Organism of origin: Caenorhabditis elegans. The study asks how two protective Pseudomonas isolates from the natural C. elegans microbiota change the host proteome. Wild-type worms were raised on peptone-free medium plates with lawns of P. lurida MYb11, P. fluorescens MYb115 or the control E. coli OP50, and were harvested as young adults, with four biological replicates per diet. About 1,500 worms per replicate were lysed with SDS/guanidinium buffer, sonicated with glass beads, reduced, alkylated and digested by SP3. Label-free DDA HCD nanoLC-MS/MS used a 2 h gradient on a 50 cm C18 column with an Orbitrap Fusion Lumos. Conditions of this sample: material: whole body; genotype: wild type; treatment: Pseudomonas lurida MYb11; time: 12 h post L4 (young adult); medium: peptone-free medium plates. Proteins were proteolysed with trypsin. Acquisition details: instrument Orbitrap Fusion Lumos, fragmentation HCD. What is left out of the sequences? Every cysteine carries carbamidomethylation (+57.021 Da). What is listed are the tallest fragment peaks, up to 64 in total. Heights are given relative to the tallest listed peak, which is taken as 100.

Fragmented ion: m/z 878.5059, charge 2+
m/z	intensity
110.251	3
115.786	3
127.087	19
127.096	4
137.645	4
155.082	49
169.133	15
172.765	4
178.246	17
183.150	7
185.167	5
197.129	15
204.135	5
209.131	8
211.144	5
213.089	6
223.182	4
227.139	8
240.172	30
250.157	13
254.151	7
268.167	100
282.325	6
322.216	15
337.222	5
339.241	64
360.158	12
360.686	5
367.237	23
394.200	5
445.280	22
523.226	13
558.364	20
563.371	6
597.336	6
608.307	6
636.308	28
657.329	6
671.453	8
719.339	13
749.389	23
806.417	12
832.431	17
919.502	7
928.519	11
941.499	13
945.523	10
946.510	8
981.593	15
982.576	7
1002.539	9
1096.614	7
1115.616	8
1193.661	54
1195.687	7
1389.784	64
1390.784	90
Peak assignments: y2 +GK = 204.135, y5 +GLA = 445.280, y6 +I = 558.364, y7 +I = 671.453, y9 +FY = 981.593, y10 +D = 1096.614, y11 +P = 1193.661, y11^2+ = 597.336, y13 +PV = 1389.784, b2 +GP = 155.082, b3 +L = 268.167, b4 +V = 367.237, b3-H2O = 250.157, a2 = 127.087, a3 = 240.172, a4 = 339.241, int(VP-CO) = 169.133, int(PL-CO) = 183.150, int(VP) = 197.129, int(PL) = 211.144, int(PD) = 213.089, int(PDF) = 360.158, int(PDFY) = 523.226, int(PDFYI) = 636.308, int(PDFYII) = 749.389, y13 iso1 = 1390.784
Best match: GPLVPVPDFYIIGLAGK (99%)
Modifications: none
Elemental formula: C86H134N18O21
Calculated monoisotopic mass: 1754.9971 Da
Mass error: +0.1 ppm
Matched intensity: 75%
Cleavages seen: 10 of 16
Protein: Ubiquitin fusion degradation protein 3 homolog (ufd-3, G5EES6)
Taxon: Caenorhabditis elegans
Observed mass: 1754.997 Da
Order taken from the database: G1-P2, P5-V6, F9-Y10, G13-A15, G16-K17